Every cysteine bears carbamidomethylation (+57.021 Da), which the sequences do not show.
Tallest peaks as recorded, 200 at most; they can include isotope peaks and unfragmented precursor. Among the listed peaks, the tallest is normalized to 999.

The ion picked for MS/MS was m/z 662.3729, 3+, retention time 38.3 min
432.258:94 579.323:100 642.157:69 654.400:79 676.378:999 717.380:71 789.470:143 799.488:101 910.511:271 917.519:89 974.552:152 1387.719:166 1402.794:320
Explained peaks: [(432.258, "y4+"), (579.323, "y5+"), (654.400, "PAKPIF internal"), (676.378, "y6+"), (789.470, "y7+"), (917.519, "y8+"), (974.552, "y9+"), (1402.794, "y13+")]
Top candidate: SAQPAKPIFAGQLPFGLSR
Match confidence: 90%
Mods: none | Formula: C92H145N25O24 | Calculated monoisotopic mass: 1984.0894 Da | Explained intensity: 74% | Backbone bonds with an ion: 7 of 18 | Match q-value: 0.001 | Protein: Fe-S cluster assembly factor HCF101, chloroplastic (HCF101, Q6STH5) | Organism: Arabidopsis thaliana | Cleavage: one end was not made by the enzyme | Stretches of unproven order: S1-K6, P7-A10, G16-R19

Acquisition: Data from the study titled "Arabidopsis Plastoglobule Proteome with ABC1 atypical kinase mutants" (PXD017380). Sample source (organism): Arabidopsis thaliana. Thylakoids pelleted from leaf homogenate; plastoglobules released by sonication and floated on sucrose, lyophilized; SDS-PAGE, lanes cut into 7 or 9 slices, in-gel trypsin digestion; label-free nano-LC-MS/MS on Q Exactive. The sample: strain: Col-0; time: 2.5 weeks growth; medium: soil, 16 hour photoperiod. Cleavage enzyme: trypsin. The instrument was Q Exactive.